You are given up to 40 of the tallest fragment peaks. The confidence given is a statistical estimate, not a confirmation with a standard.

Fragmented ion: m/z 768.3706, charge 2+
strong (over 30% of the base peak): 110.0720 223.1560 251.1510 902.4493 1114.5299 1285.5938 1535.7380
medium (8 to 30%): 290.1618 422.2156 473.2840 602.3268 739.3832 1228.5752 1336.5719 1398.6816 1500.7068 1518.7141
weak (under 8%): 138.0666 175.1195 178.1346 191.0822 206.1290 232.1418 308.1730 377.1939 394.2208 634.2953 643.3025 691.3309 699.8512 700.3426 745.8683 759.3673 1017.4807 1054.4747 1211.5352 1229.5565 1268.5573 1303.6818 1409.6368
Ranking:
1. HLGNPDYHEQLGR - 99%
PTMs: none
Chemical formula: C66H98N22O21
Monoisotopic mass: 1534.7277 Da
Mass error: -0.7 ppm
Matched intensity: 87%
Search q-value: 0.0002
Protein's organism: Streptomyces rimosus
Neutral mass: 1534.727 Da
Order not fixed by the main ion series: Q10-L11
Matched peaks:
y11 1285.59
precursor 1535.74
y9 1114.53
b2 251.15
imm H 110.07
a2 223.16
y7 902.45
y12 1398.68
b4 422.22
y6 739.38
b3-H2O 290.16
y10 1228.58
y4 473.28
y5 602.33
y1 175.12
precursor-H2O++ 759.37
a4 394.22
y11++ 643.30
y8 1017.48
b6 634.30
y2 232.14
b3 308.17
y12-NH3++ 691.33

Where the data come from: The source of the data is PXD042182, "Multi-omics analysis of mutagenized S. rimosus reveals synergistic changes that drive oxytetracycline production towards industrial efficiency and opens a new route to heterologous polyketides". Material from Streptomyces rimosus subsp. rimosus was analysed. Multi-omics comparison of wild-type Streptomyces rimosus with a classical-mutagenesis oxytetracycline hyperproducer, and a derivative in which the oxytetracycline cluster was deleted, grown in mannitol minimal medium. Label-free proteomes were taken during the oxytetracycline production phase (24 h) in biological triplicates. The runs here are MaxQuant peak-list partitions that each contain spectra from all samples. Experimental condition: material: cells. The peptides come from proteins digested with trypsin. Tandem mass spectra were obtained on Q Exactive HF. Fragment m/z values are singly charged equivalents where a charge could be assigned, and as recorded otherwise.